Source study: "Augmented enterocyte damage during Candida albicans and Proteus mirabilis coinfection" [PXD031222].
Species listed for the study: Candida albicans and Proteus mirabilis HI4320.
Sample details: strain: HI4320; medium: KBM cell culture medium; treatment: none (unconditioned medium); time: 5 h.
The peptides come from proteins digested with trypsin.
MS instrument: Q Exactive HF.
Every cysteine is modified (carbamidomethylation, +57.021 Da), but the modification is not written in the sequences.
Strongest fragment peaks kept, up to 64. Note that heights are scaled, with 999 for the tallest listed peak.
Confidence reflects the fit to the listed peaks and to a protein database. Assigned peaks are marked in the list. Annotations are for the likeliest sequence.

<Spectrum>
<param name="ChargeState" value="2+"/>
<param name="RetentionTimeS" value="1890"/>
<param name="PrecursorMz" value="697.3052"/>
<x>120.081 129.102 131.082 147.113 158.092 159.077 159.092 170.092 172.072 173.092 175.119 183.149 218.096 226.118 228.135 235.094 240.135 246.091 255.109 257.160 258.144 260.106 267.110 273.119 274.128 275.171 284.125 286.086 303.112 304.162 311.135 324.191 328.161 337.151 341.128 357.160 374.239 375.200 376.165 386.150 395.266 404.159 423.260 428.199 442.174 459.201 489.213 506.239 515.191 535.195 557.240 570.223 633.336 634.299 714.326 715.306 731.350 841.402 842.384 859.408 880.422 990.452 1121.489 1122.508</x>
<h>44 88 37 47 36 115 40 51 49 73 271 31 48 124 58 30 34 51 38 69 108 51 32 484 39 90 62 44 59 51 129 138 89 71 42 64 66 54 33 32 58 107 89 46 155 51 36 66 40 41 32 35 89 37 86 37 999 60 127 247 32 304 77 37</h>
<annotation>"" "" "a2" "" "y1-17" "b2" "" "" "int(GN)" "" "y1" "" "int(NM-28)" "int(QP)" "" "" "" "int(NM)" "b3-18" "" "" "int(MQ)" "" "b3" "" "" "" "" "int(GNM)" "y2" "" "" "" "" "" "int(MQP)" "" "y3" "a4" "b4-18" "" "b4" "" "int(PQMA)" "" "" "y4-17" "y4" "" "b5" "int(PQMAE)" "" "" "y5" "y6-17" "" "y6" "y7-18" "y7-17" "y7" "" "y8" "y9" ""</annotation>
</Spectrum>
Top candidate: TGNMMQPQMAER (confident, 99%)
Modified residues: none; Calculated mass: 1392.5948 Da; Mass error: +0.7 ppm; Measured neutral mass: 1392.596 Da; Residues the ladder does not order: T1-G2